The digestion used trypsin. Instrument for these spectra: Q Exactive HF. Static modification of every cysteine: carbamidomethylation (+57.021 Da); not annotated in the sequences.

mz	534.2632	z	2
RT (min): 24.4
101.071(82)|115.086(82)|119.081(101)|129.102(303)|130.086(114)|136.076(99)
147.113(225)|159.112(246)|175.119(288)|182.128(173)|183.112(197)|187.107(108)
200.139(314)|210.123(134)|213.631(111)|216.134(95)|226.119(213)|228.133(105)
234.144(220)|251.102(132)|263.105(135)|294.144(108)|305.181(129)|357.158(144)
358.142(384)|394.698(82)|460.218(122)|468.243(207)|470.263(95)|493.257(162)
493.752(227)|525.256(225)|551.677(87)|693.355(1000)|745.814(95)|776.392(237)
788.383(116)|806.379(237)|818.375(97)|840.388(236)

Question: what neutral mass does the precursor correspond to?
Subtract 1.00728 from the m/z and multiply the result by 2: 1066.512 Da.

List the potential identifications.
QVM[+15.9949]PQYASK, 99%

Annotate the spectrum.
ion	m/z
y1	147.11
y2	234.14
y3	305.18
y4	468.24
y6	693.36
y7	840.39
b2	228.13
y1-18	129.10
y1-17	130.09
y2-18	216.13
y7-64	776.39
b2-18	210.12
b3-18	357.16
b3-17	358.14
a1	101.07
a2	200.14
precursor-18^2	525.26
PQ internal	226.12
PQYA internal	460.22
imm(Y)	136.08

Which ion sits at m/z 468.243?
Assignment for m/z 468.243: y4, i.e. the last 4 residues (YASK), charge 1+.

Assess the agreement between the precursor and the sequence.
The deviation from the calculated m/z of 534.2631 is +0.1 ppm.

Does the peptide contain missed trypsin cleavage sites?
There are none.

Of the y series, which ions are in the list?
y1, y2, y3, y4, y6 and y7.